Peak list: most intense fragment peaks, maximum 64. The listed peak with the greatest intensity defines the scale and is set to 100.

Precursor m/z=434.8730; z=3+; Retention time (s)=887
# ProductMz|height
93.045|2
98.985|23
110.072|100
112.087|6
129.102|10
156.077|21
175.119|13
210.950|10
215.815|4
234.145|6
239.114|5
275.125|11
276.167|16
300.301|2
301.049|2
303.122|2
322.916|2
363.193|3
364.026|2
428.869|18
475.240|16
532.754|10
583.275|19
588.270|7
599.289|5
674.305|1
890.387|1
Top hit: HTDGHRHGETR
Certainty: near certain, 99%
Mods: none; Calculated monoisotopic mass: 1301.5973 Da; Share of listed intensity explained: 65%; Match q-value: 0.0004; Protein match: ATP-dependent RNA helicase DDX42 (Ddx42, Q810A7); Species: Mus musculus; Order not fixed by the main ion series: G4-R6, H7-E9
Identified fragments: 110.072 = imm(H) | 112.087 = imm(R-NH3) | 175.119 = y1 | 239.114 = b2 | 276.167 = y2 | 428.869 = prec-H2O+++ | 475.240 = y8++ | 532.754 = y9++ | 583.275 = y10++ | 599.289 = y5

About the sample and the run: The origin of the sample is Mus musculus. Cleaved with trypsin. The instrument in this experiment was Q Exactive HF-X; ions were fragmented by HCD.